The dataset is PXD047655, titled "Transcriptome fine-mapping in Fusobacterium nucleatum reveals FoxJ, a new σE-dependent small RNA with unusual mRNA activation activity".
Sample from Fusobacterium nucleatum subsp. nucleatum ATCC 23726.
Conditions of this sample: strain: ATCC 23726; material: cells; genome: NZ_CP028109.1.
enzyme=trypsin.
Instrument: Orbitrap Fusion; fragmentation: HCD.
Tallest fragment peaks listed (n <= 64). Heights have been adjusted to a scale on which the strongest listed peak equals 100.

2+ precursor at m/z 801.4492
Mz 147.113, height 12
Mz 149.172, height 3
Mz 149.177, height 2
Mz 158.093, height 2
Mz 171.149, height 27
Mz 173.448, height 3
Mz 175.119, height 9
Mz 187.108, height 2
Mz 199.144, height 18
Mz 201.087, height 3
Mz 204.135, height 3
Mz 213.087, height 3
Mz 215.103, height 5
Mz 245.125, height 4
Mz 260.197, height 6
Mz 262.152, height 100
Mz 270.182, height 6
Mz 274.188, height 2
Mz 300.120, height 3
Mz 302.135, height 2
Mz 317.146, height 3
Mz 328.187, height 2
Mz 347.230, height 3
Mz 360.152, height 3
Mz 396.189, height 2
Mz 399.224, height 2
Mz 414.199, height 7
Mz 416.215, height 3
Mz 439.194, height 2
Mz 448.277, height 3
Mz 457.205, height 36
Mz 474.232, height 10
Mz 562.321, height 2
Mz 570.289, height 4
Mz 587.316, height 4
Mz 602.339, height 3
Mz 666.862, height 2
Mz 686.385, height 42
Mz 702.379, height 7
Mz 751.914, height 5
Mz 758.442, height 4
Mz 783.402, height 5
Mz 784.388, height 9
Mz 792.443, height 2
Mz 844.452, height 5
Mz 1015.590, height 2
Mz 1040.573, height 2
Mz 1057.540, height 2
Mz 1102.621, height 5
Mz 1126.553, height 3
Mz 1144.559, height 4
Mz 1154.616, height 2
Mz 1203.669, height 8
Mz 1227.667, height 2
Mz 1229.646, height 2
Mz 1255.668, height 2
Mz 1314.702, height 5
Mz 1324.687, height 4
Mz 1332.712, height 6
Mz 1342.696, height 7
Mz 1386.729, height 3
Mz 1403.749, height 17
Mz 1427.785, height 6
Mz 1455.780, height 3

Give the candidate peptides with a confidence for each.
{"VVAETSTRPVNTSIK": 0.99}

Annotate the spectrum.
y1 (147.11), y2 (260.20), y3 (347.23), y4 (448.28), y5 (562.32), y7 (758.44), y9 (1015.59), y10 (1102.62), y11 (1203.67), y11²⁺ (602.34), y12 (1332.71), y12²⁺ (666.86), y13 (1403.75), y13²⁺ (702.38), y14²⁺ (751.91), b2 (199.14), b3 (270.18), b4 (399.22), b8 (844.45), b10 (1040.57), b11 (1154.62), b12 (1255.67), b13 (1342.70), b14 (1455.78), y12-H2O (1314.70), y13-NH3 (1386.73), b13-H2O (1324.69), a2 (171.15), a12 (1227.67), a14 (1427.79), parent-H2O²⁺ (792.44), internal-AET (302.14), internal-NTSI (416.22)